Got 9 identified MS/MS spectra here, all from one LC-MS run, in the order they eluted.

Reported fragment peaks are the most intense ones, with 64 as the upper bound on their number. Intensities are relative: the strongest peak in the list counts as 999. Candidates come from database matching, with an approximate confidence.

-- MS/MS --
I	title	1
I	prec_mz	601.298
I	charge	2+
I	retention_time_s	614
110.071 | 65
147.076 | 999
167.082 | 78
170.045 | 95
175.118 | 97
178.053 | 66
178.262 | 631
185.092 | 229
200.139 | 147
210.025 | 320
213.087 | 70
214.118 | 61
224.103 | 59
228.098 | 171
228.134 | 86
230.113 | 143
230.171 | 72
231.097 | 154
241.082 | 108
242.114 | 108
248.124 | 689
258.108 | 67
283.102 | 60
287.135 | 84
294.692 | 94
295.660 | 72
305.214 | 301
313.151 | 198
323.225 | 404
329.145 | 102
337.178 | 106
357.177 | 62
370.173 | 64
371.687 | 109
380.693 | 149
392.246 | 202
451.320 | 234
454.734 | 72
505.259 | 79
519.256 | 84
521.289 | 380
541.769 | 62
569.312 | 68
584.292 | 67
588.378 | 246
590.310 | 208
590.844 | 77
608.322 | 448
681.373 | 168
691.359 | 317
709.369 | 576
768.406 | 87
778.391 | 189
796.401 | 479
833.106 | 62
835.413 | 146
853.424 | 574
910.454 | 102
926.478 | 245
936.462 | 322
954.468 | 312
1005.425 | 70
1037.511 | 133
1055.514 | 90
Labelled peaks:
y1	147.076
y2	248.124
b1	392.246
b2	521.289
b3	608.322
b4	709.369
b5	796.401
b6	853.424
b7	954.468
b8	1055.514
y2-H2O	230.113
y2-NH3	231.097
b3-H2O	590.310
b4-H2O	691.359
b5-H2O	778.391
b6-H2O	835.413
b7-H2O	936.462
b8-H2O	1037.511
a4	681.373
a5	768.406
a7	926.478
whole tag	305.214
Peptide: (tmtpro)-SESTSGTTQ
Probability: 0.99
Modified residues: a TMTpro tag on the N-terminus
Theoretical neutral mass: 1200.5795 Da
Source protein: MICOS complex subunit Mic27 (Apool, Q78IK4)
Residues: 232-240
Termini: one end was not made by the enzyme

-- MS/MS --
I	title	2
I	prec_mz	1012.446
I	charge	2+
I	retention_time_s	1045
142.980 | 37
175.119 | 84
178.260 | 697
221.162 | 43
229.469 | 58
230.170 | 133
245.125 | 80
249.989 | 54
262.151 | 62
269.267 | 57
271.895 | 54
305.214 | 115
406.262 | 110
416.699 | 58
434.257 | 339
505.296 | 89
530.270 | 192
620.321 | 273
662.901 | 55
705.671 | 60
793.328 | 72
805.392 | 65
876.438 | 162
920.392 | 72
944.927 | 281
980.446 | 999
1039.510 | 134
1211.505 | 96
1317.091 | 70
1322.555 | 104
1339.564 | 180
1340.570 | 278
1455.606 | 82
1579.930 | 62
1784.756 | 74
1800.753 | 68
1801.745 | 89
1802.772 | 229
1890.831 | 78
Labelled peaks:
y1	175.119
y2	262.151
b1	434.257
b2	505.296
b3	620.321
b6	876.438
b7	1039.510
y2-NH3	245.125
y5-CH4SO	530.270
y8-CH4SO	920.392
y11-CH4SO	1211.505
y12-CH4SO	1339.564
a1	406.262
whole tag	305.214
y12-CH4SO M+1	1340.570
Peptide: (tmtpro)-EADQGAYTC(cam)EAM(ox)NSR as its M+1 isotope
Probability: 0.98
Modified residues: a TMTpro tag on the N-terminus, carbamidomethylation on C9 and oxidation on M12
Theoretical neutral mass: 2021.8743 Da
Source protein: Basement membrane-specific heparan sulfate proteoglycan core protein (Hspg2, Q05793)
Residues: 471-485

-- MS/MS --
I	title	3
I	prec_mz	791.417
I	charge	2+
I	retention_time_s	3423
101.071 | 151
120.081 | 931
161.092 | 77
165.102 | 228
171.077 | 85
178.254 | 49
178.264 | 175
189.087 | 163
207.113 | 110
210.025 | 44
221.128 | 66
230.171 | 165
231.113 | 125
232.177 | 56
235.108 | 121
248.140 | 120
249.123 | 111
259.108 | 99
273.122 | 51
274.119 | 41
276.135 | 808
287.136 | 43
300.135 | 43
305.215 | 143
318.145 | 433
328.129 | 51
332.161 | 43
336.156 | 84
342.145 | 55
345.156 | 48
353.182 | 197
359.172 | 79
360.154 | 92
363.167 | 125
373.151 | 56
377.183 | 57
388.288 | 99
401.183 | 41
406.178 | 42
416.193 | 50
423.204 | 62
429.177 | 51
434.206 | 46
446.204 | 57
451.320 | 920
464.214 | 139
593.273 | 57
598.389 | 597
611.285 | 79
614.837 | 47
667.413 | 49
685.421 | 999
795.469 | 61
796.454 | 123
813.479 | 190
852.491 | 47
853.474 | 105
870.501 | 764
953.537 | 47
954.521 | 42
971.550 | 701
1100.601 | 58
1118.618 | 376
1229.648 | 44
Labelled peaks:
y1	451.320
y2	598.389
y3	685.421
y4	813.479
y5	870.501
y6	971.550
y7	1118.618
b2	189.087
b3	336.156
b4	464.214
b5	611.285
y3-H2O	667.413
y4-H2O	795.469
y4-NH3	796.454
y5-H2O	852.491
y5-NH3	853.474
y6-H2O	953.537
y6-NH3	954.521
y7-H2O	1100.601
y8-NH3	1229.648
y8-H2O²⁺	614.837
b2-H2O	171.077
b3-H2O	318.145
b4-H2O	446.204
b5-H2O	593.273
a2	161.092
internal SF-CO	207.113
internal FT-CO	221.128
internal FT-H2O	231.113
internal SF	235.108
internal FQ-CO	248.140
internal FT	249.123
internal GQS	273.122
internal FQ	276.135
internal TGQ	287.136
internal SFQ-H2O	345.156
internal QFT-H2O	359.172
internal SFQ	363.167
internal QFT	377.183
internal FQF	423.204
internal QFTG	434.206
Imm-Q	101.071
Imm-F	120.081
whole tag	305.215
Peptide: TSFQFTGQSFK(tmtpro)
Probability: 0.99
Modified residues: a TMTpro tag on K11
Theoretical neutral mass: 1580.8159 Da
Source protein: Titin (Ttn, A2ASS6)
Residues: 34591-34601

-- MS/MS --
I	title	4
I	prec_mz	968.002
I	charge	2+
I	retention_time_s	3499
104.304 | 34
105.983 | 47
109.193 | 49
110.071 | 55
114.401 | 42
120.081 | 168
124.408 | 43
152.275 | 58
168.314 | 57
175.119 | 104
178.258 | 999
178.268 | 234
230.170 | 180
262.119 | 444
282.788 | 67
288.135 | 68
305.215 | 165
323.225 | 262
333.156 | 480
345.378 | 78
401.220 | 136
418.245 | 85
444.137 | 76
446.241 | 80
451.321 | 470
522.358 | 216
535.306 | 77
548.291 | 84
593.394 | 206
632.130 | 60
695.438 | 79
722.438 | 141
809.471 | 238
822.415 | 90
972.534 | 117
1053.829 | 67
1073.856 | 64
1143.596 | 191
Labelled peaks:
y1	451.321
y2	522.358
y3	593.394
y4	722.438
y5	809.471
y6	972.534
y8	1143.596
b2	262.119
b3	333.156
b4	446.241
a4	418.245
Imm-F	120.081
whole tag	305.215
Peptide: FNALFAQGNYSEAAK(tmtpro)
Probability: 0.99
Modified residues: a TMTpro tag on K15
Theoretical neutral mass: 1933.9859 Da

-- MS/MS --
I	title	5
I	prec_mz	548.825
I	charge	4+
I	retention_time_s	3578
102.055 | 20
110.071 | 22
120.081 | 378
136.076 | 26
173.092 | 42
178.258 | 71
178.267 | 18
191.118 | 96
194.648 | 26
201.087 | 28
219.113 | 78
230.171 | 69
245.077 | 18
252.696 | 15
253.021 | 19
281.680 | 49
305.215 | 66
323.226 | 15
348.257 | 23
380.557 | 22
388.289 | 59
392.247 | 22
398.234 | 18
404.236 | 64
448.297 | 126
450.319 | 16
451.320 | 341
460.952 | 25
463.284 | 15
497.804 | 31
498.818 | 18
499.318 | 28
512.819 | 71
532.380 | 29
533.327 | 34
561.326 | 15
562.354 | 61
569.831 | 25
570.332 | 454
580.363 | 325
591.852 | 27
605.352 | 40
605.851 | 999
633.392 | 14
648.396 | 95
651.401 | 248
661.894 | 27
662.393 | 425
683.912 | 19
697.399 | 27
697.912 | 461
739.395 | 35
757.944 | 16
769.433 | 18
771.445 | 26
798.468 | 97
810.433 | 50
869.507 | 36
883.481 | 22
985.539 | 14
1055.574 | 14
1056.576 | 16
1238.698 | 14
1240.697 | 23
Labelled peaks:
y1	451.320
y2	580.363
y3	651.401
y4	798.468
y5	869.507
b1	392.247
b2	463.284
b3²⁺	448.297
b4²⁺	512.819
b5²⁺	570.332
b6²⁺	605.851
b7²⁺	662.393
b8²⁺	697.912
b9²⁺	771.445
y2-H2O	562.354
y2-H2O²⁺	281.680
y3-H2O	633.392
b5-H2O²⁺	561.326
internal AE-CO	173.092
internal AF-CO	191.118
internal AE	201.087
internal AF	219.113
internal ED	245.077
Imm-E	102.055
Imm-F	120.081
whole tag	305.215
Peptide: (tmtpro)-SAK(tmtpro)EDAIAFAEK(tmtpro)
Probability: 0.99
Modified residues: a TMTpro tag on the N-terminus, a TMTpro tag on K3 and a TMTpro tag on K12
Theoretical neutral mass: 2191.2670 Da
Source protein: NADH dehydrogenase [ubiquinone] iron-sulfur protein 4, mitochondrial (Ndufs4, Q9CXZ1)
Residues: 129-140
Termini: one end was not made by the enzyme

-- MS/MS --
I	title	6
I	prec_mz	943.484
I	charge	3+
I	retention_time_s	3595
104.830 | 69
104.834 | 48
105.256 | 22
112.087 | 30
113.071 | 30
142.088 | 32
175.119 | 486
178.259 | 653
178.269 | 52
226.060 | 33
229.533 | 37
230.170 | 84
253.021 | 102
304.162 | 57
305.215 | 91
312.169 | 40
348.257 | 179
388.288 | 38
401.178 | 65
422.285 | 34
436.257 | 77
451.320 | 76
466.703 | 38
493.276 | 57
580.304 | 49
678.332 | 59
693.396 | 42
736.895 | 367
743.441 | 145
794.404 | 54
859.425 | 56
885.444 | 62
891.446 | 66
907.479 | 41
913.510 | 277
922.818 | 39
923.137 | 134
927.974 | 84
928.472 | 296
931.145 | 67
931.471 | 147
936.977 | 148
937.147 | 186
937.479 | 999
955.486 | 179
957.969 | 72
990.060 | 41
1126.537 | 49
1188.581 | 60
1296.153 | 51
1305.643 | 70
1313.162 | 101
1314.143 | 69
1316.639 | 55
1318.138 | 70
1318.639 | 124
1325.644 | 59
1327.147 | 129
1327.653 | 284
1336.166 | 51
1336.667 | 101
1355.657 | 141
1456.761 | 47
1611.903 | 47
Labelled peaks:
y1	175.119
y2	304.162
y9	913.510
y14²⁺	736.895
y15²⁺	794.404
y17²⁺	936.977
b1	436.257
b2	493.276
b3	580.304
b4	693.396
b6	955.486
b9	1355.657
b9²⁺	678.332
b14²⁺	957.969
y17-H2O²⁺	927.974
y17-NH3²⁺	928.472
b22-NH3²⁺	1318.639
precursor-H2O³⁺	937.147
precursor-NH3³⁺	937.479
internal DRE	401.178
Imm-R-NH3	112.087
whole tag	305.215
Peptide: (tmtpro)-MGSIFDREDQTSSRPGSLAALER as its M+1 isotope
Probability: 0.90
Modified residues: a TMTpro tag on the N-terminus
Theoretical neutral mass: 2826.4255 Da
Source protein: Smoothelin (Smtn, Q921U8)
Residues: 724-746

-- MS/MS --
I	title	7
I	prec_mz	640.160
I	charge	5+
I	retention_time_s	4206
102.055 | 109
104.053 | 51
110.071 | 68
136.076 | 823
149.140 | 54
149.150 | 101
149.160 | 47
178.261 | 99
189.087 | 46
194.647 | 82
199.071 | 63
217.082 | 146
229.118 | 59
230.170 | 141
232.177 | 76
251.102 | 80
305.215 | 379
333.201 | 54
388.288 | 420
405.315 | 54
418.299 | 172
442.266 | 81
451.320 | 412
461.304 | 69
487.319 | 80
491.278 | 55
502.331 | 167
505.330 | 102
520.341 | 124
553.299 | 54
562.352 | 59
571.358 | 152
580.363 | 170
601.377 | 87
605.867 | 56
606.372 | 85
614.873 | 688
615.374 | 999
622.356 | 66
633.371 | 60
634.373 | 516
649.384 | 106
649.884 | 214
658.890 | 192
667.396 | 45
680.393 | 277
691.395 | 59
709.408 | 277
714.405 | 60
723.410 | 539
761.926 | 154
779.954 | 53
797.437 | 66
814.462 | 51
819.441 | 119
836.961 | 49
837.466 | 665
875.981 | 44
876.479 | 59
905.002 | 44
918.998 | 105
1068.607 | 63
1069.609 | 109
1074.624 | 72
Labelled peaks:
y1	451.320
y2	580.363
y3	709.408
y4²⁺	571.358
y5²⁺	614.873
y6²⁺	680.393
y7²⁺	761.926
y8²⁺	819.441
y9²⁺	875.981
b1	418.299
b2	505.330
b3	634.373
b4	797.437
b5²⁺	615.374
b6²⁺	658.890
b7²⁺	723.410
b8²⁺	779.954
b9²⁺	837.466
b10²⁺	918.998
y2-H2O	562.352
y3-H2O	691.395
y5-H2O²⁺	605.867
b2-H2O	487.319
b6-H2O²⁺	649.884
b7-H2O²⁺	714.405
internal SE-CO	189.087
internal SE-H2O	199.071
internal SE	217.082
internal LD	229.118
internal K(tmtpro)S-H2O	502.331
internal K(tmtpro)S	520.341
internal K(tmtpro)SE	649.384
Imm-E	102.055
Imm-M	104.053
Imm-Y	136.076
whole tag	305.215
y5-H2O²⁺ M+1	606.372
y9²⁺ M+1	876.479
Peptide: (tmtpro)-LSEYK(tmtpro)SELDYMSK(tmtpro)EEK(tmtpro) as its M+1 isotope
Probability: 0.99
Modified residues: a TMTpro tag on the N-terminus, a TMTpro tag on K5, a TMTpro tag on K13 and a TMTpro tag on K16
Theoretical neutral mass: 3194.7527 Da
Source protein: Titin (Ttn, A2ASS6)
Residues: 34004-34019

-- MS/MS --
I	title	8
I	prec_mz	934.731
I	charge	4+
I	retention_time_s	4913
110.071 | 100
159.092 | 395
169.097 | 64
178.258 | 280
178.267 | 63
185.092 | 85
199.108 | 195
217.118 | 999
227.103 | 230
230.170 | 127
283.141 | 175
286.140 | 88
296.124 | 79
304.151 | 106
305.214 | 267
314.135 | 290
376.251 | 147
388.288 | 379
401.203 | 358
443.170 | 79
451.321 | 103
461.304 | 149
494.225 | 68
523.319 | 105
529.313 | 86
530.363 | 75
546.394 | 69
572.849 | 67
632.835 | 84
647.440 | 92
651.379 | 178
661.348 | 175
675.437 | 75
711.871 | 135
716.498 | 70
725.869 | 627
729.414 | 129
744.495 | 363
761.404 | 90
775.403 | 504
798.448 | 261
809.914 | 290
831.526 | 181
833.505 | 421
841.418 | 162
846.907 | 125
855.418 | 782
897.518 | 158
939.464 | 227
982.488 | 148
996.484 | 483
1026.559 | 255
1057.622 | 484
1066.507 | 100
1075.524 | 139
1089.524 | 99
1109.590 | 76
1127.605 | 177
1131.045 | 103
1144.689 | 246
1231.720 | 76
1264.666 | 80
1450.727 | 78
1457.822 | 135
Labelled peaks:
y2	217.118
y3	304.151
y4	401.203
y5	833.505
y8	1144.689
y8²⁺	572.849
y9	1231.720
y11	1457.822
y11²⁺	729.414
b1	376.251
b2	523.319
b3	651.379
b4	798.448
b5	897.518
b6	1026.559
b7	1127.605
b8	1264.666
b8²⁺	632.835
b9²⁺	661.348
b10	1450.727
b10²⁺	725.869
b11²⁺	775.403
b12²⁺	855.418
b14²⁺	939.464
b15²⁺	996.484
b16²⁺	1089.524
y2-H2O	199.108
y3-H2O	286.140
b7-H2O	1109.590
b12-NH3²⁺	846.907
b17-H2O²⁺	1131.045
internal PA	169.097
internal SP	185.092
internal PE	227.103
internal PAN	283.141
internal PES-H2O	296.124
internal PES	314.135
internal C(cam)PAN	443.170
internal K(tmtpro)P	530.363
internal IK(tmtpro)	546.394
internal TIK(tmtpro)	647.440
internal PTIK(tmtpro)	744.495
Imm-H	110.071
Imm-W	159.092
whole tag	305.214
Peptide: (tmtpro)-AFQFVETHGEVC(cam)PANWTPESPTIK(tmtpro)PSPT
Probability: 0.99
Modified residues: a TMTpro tag on the N-terminus, carbamidomethylation on C12 and a TMTpro tag on K24
Theoretical neutral mass: 3734.8900 Da
Termini: one end was not made by the enzyme

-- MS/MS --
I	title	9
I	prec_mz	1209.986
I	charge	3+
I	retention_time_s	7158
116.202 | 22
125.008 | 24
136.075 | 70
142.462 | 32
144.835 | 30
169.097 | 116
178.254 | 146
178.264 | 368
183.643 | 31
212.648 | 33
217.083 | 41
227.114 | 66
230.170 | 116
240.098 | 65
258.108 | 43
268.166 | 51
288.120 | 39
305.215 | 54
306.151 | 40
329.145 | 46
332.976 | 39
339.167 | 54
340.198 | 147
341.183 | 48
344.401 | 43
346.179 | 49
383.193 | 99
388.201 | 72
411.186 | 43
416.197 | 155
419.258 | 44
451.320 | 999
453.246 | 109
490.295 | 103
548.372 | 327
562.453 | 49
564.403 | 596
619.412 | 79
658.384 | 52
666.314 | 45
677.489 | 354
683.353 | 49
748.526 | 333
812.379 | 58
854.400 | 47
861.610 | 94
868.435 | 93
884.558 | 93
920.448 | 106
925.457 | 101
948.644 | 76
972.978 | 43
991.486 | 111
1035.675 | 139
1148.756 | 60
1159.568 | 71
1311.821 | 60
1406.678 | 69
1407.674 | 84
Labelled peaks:
y1	451.320
y2	564.403
y3	677.489
y4	748.526
y5	861.610
y6	948.644
y7	1035.675
y8	1148.756
y9	1311.821
b5	416.197
b8	683.353
b10	868.435
b11	925.457
b16	1406.678
a5	388.201
internal AP	169.097
internal TD	217.083
internal EQ-H2O	240.098
internal EQ	258.108
internal PGL	268.166
internal TDA	288.120
internal AEQ	329.145
internal PAVD	383.193
internal PPTD	411.186
internal PGLGQ	453.246
Imm-Y	136.075
whole tag	305.215
b16 M+1	1407.674
Peptide: LGGGMPGLGQGPPTDAPAVDTAEQVYISSLALLK(tmtpro)
Probability: 0.90
Modified residues: a TMTpro tag on K34
Theoretical neutral mass: 3626.9190 Da
Source protein: 26S proteasome non-ATPase regulatory subunit 14 (Psmd14, O35593)
Residues: 7-40

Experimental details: Taxon: Mus musculus. Recorded for this sample: material: heart. The peptides come from proteins digested with trypsin. MS/MS on Orbitrap Fusion Lumos, fragmentation by HCD.